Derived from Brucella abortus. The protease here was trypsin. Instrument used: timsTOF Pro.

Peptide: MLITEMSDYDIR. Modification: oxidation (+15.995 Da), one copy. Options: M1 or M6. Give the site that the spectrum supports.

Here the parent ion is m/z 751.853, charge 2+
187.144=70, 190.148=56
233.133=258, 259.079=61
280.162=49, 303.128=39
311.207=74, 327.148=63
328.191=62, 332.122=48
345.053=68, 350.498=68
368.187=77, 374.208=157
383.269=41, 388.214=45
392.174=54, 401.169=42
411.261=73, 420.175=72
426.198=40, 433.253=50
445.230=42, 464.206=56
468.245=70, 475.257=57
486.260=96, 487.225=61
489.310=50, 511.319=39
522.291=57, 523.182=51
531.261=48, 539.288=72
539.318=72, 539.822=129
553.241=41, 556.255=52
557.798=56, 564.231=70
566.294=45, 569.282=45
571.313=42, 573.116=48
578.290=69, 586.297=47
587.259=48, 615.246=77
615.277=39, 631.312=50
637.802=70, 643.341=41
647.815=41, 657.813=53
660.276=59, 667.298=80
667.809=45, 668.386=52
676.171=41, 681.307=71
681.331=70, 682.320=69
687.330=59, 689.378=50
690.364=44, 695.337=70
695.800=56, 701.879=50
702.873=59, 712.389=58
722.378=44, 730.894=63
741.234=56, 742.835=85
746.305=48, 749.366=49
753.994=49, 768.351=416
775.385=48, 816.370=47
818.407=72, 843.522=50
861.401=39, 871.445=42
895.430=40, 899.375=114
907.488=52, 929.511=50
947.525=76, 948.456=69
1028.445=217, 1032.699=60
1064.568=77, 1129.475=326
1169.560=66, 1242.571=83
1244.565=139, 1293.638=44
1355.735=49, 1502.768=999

Compatible with b3 at 374.208, y8 at 1028.445 and y9 at 1129.475: M1. Not compatible: M6. So it is M1: M[Oxidation]LITEMSDYDIR.

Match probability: 90%
Fragment assignments: y4 566.29; y5 681.33; y6 768.35; y7 899.38; y8 1028.45; y9 1129.48; y10 1242.57; b3 374.21; b4 475.26; b4-CH4SO 411.26; b5-H2O 586.30; a2 233.13; p-H2O²⁺ 742.84